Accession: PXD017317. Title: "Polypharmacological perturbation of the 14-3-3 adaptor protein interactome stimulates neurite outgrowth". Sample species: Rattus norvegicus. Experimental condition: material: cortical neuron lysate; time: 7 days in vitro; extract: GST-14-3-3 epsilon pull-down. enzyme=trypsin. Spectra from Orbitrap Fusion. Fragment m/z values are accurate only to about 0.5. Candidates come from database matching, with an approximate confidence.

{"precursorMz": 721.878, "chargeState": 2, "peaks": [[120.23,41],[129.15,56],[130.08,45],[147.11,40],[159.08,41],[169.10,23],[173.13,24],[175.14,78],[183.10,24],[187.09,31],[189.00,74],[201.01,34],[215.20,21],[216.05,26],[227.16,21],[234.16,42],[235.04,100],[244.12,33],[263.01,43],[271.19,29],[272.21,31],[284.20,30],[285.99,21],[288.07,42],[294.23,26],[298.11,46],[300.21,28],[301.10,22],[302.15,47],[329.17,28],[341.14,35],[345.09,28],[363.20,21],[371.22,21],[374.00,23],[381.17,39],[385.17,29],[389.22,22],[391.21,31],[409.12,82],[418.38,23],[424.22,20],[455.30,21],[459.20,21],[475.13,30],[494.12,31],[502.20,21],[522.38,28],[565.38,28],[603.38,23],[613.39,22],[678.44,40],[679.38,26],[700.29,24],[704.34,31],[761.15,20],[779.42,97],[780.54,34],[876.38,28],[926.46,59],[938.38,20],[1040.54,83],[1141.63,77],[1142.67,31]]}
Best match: MGLTNFTLNYLR
P(correct): 0.99
Not ruled out: none found
Matched intensity: 35%; Protein's organism: Rattus norvegicus; Measured neutral mass: 1441.741 Da; Order not shown by the fragments: M1-G2, N9-Y10
Peak assignments: [(779.42, "y6"), (1040.54, "y8"), (175.14, "y1"), (1141.63, "y9"), (189.00, "b2"), (926.46, "y7"), (302.15, "b3"), (288.07, "y2"), (120.23, "immonium F"), (678.44, "y5"), (780.54, "y6 M+1"), (1142.67, "y9 M+1"), (284.20, "b3-H2O"), (271.19, "y2-NH3"), (385.17, "b4-H2O"), (565.38, "y4")]